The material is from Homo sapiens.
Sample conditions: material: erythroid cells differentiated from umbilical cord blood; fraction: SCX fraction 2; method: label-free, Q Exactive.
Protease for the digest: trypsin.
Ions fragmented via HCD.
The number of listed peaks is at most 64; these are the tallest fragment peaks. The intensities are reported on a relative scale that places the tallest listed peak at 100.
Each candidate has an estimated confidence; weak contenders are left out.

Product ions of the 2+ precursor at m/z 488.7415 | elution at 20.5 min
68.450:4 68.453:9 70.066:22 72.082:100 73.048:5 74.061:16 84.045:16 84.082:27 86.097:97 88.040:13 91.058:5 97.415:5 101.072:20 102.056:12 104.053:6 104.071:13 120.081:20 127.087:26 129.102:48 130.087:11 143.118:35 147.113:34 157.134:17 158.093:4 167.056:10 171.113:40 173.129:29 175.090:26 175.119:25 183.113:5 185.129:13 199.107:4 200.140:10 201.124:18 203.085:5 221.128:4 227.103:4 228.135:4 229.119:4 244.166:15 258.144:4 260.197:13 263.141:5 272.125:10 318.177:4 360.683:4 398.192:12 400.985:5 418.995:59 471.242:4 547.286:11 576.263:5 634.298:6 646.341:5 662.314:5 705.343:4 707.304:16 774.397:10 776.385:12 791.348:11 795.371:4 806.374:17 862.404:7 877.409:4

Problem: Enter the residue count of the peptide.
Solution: 9 residues in total.

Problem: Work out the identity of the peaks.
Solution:
m/z 147.113: y1
m/z 318.177: y3
m/z 576.263: y5
m/z 707.304: y6
m/z 806.374: y7
m/z 877.409: y8
m/z 171.113: b2
m/z 129.102: y1-H2O
m/z 130.087: y1-NH3
m/z 143.118: a2
m/z 72.082: imm(V)
m/z 84.045: imm(E-H2O)
m/z 84.082: imm(K-NH3)
m/z 102.056: imm(E)
m/z 104.053: imm(M)

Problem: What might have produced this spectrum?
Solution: VAVMEEGNK - 0.99

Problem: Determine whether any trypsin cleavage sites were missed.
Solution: There are none.

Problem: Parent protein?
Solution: 1-phosphatidylinositol 4,5-bisphosphate phosphodiesterase beta-2 (PLCB2, Q00722), residues 753 to 761.

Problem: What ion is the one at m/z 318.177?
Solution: mz=318.177; ion=y3; description=the last 3 residues (GNK), charge 1+

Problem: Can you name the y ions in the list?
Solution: y1, y3, y5, y6, y7 and y8.